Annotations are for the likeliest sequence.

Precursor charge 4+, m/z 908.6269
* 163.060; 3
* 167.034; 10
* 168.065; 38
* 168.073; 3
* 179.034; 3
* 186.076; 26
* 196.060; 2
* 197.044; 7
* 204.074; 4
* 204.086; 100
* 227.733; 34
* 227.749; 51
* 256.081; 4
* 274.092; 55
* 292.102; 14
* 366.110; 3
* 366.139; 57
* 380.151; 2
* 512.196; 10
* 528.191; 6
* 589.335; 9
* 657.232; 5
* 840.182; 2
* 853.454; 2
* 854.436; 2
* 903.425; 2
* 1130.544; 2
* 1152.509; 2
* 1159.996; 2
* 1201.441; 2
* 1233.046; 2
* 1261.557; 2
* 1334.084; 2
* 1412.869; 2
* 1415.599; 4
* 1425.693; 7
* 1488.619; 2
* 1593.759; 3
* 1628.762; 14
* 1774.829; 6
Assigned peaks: -
Match: no peptide assigned
Precursor neutral mass: 3630.478 Da

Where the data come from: The enzyme used for digestion was trypsin. Ion dissociation was performed by HCD.